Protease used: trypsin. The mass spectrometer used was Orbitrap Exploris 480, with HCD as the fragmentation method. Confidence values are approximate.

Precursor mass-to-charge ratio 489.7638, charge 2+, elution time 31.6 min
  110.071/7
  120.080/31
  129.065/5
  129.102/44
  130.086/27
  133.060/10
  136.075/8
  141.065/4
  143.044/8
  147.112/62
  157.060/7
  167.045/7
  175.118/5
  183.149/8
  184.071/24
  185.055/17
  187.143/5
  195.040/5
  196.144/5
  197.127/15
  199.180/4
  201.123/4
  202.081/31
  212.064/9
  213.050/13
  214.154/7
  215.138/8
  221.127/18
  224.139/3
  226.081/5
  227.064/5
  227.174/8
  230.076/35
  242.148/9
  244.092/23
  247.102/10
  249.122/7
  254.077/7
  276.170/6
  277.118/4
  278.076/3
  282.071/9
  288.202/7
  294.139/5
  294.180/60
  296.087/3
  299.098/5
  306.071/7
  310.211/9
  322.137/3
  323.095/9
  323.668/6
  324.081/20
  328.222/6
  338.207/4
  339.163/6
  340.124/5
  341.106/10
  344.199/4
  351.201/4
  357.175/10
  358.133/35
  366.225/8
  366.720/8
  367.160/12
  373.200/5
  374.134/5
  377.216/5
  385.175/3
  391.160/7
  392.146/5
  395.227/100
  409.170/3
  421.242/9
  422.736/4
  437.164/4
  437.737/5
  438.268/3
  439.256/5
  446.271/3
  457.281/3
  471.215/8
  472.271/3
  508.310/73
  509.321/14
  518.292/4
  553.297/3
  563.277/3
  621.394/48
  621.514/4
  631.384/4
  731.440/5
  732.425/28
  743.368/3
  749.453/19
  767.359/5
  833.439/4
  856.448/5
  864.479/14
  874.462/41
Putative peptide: NDQIITFK (high)
Mods: none
Share of listed intensity explained: 66%
Bonds covered: 7 of 7
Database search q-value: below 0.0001
Residues whose order the peaks leave open: none
Ion assignments: {"y3": 395.23, "y4": 508.31, "y1": 147.11, "y2": 294.18, "y5": 621.39, "y1-H2O": 129.10, "b3": 358.13, "b2": 230.08, "a2": 202.08, "imm(F)": 120.08, "y6-NH3": 732.43, "y1-NH3": 130.09, "int DQ": 244.09, "y6": 749.45, "int TF-CO": 221.13, "int IT-H2O": 197.13, "y7": 864.48, "b2-NH3": 213.05, "int DQI": 357.18, "b3-NH3": 341.11, "int IIT-H2O": 310.21, "b2-H2O": 212.06, "int QI": 242.15, "y6-H2O^2+": 366.23, "int IT": 215.14, "int II": 227.17, "y6-NH3^2+": 366.72, "b4": 471.22, "int TF": 249.12, "int QI-CO": 214.15, "y2-H2O": 276.17, "int IIT": 328.22, "y6-H2O": 731.44, "b3-H2O": 340.12, "y3-H2O": 377.22, "int IT-CO": 187.14, "int II-CO": 199.18}